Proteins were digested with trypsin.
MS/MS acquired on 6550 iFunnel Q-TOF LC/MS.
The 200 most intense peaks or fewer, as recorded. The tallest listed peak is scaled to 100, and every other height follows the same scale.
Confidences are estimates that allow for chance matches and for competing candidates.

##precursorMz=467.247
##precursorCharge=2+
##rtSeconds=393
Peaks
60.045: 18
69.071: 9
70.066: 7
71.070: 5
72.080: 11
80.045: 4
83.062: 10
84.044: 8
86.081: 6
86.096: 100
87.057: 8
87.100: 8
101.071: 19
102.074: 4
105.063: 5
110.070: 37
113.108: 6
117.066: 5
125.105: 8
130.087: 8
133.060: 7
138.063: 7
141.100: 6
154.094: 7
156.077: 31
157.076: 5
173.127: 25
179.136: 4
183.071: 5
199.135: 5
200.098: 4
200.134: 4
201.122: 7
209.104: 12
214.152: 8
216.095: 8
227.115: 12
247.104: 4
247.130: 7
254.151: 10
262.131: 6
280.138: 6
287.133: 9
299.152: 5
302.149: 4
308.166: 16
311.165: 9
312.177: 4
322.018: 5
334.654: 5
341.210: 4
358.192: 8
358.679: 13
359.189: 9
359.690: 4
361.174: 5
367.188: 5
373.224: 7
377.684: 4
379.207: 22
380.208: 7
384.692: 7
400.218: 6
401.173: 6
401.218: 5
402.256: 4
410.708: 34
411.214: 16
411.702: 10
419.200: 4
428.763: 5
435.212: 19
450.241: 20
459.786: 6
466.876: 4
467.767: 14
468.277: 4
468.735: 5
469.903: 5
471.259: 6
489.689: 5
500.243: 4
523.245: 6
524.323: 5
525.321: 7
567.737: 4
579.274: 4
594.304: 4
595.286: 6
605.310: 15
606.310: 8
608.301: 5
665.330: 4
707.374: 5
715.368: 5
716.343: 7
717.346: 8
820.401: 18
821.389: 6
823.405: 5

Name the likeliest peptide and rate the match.
ISQAVHAAH [0.99]

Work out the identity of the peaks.
* 60.045 = immonium S
* 72.080 = immonium V
* 84.044 = immonium Q-NH3
* 86.096 = immonium L/I
* 87.100 = immonium L/I 13C
* 101.071 = immonium Q
* 102.074 = immonium Q 13C
* 110.070 = immonium H
* 156.077 = y1
* 173.127 = a2
* 201.122 = b2
* 209.104 = y2-H2O
* 216.095 = internal SQ
* 227.115 = y2
* 280.138 = y3-H2O
* 287.133 = internal SQA
* 311.165 = b3-H2O
* 358.679 = y7-NH3(2+)
* 367.188 = y7(2+)
* 379.207 = internal AVHA
* 380.208 = internal AVHA 13C
* 400.218 = b4
* 410.708 = y8(2+)
* 411.214 = y8(2+) 13C
* 435.212 = y4
* 605.310 = y6
* 606.310 = y6 13C
* 707.374 = b7
* 716.343 = y7-NH3
* 820.401 = y8

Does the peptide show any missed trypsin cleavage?
No.

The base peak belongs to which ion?
The annotation at m/z 86.096 is immonium L/I, which stands for the immonium ion of leucine or isoleucine.

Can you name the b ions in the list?
b2, b4 and b7.

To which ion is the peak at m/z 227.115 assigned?
Ion y2 is the peak at m/z 227.115: the last 2 residues (AH), charge 1+.